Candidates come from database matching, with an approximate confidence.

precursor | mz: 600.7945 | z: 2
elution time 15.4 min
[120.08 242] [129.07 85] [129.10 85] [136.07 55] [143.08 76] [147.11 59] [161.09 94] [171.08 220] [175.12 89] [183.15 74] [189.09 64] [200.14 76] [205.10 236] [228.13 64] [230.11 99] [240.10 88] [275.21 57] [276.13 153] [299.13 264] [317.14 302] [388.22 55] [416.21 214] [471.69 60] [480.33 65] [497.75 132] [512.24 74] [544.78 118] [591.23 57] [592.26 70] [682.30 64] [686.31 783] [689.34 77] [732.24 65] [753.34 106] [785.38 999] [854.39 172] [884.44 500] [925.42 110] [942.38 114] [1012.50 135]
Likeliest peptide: STQVVSSSYSR (prob. 99%)
Modifications: none; Monoisotopic mass: 1199.5782 Da; Bonds covered: 6 of 10; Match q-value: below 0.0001; Species: Caenorhabditis elegans; Neutral mass: 1199.574 Da
Fragment assignments: y7 = 785.38 | y6 = 686.31 | y8 = 884.44 | b3 = 317.14 | b3-H2O = 299.13 | b2-H2O = 171.08 | b4 = 416.21 | y9 = 1012.50 | y9-H2O++ = 497.75 | int. TQ = 230.11 | a2 = 161.09 | y1 = 175.12 | b7 = 689.34 | int. QV-CO = 200.14 | y4 = 512.24 | int. QV = 228.13 | b2 = 189.09 | Y immonium = 136.07 | a4 = 388.22

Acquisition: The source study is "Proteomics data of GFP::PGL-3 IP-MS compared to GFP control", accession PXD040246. Sample organism: Caenorhabditis elegans. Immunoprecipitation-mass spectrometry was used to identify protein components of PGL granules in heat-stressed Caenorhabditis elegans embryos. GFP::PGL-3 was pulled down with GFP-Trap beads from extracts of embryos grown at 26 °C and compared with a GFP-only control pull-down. Experimental condition: material: embryos; treatment: heat stress (26 °C); extract: GFP-Trap immunoprecipitation. Digestion protease: trypsin. How were the spectra acquired? On Orbitrap Exploris 480, using HCD.